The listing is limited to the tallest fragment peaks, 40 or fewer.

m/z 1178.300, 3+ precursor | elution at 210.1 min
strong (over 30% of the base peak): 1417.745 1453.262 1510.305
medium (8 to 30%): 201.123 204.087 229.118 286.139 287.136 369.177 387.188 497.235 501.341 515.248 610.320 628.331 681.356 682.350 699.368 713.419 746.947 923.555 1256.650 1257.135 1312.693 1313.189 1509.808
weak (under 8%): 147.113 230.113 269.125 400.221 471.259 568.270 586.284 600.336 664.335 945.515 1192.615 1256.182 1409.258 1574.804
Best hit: DLGTQLAPIIQEFFSSEQYRTGKPIPDQLLK
Conf.: fairly confident, 90%
Chemical formula: C161H254N40O49 | Calculated monoisotopic mass: 3531.8613 Da | Intensity explained: 81% | Bonds covered: 11 of 30 | Taxon: Homo sapiens | Measured neutral mass: 3531.878 Da | Order not fixed by the main ion series: D1-L2, P8-I9, I10-K23, P24-I25, P26-D27, Q28-L30
Annotated peaks: y1 = 147.113; a2 = 201.123; b2 = 229.118; internal-TQ = 230.113; internal-GTQ-H2O = 269.125; b3 = 286.139; internal-GTQ = 287.136; b4-H2O = 369.177; b4 = 387.188; internal-LGTQ = 400.221; b5-H2O = 497.235; y4 = 501.341; b5 = 515.248; a6 = 600.336; b6-H2O = 610.320; b6 = 628.331; b7-H2O = 681.356; b7 = 699.368; y6 = 713.419; y8 = 923.555; y22++ = 1312.693; y22++ 13C = 1313.189; y24-NH3++ = 1409.258; y24++ = 1417.745; y25++ = 1453.262; y26++ = 1509.808; y26++ 13C = 1510.305

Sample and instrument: Biological source: Homo sapiens. The peptides result from digestion with trypsin. Fragmentation was carried out by HCD.